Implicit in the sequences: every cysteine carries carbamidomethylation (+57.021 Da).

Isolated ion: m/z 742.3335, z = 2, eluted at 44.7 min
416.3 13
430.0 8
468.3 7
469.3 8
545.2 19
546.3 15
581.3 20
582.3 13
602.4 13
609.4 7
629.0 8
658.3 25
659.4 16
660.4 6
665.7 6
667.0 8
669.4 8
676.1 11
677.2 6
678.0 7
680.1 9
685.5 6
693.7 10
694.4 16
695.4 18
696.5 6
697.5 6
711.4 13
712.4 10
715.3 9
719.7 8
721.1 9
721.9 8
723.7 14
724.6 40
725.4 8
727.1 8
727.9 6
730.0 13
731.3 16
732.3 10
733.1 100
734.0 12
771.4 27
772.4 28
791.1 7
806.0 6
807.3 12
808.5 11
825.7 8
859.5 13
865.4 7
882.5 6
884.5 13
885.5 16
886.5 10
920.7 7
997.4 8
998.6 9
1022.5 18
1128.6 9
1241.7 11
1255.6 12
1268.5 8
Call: NTDMYQEWLQR (0.99)
Formula: C64H94N18O21S
Error: -2.5 ppm
Explained intensity: 22%
Cleavages seen: 6 of 10
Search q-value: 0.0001
Order taken from the database: D3-M4, Q6-E7, L9-R11
Peak assignments: 416.3: y3, 602.4: y4, 685.5: y10(2+), 733.1: precursor-H2O(2+), 859.5: y6, 865.4: b7-NH3, 882.5: b7, 1022.5: y7, 1268.5: y9

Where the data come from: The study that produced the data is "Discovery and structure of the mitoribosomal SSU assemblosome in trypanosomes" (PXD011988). Sample: Trypanosoma brucei brucei TREU927. Conditions of this sample: strain: TREU927; material: affinity-purified mitoribosomal small subunit assembly intermediate. Enzyme used for proteolysis: trypsin. Which instrument? LTQ Orbitrap Elite. Fragment tolerance: 0.5 m/z.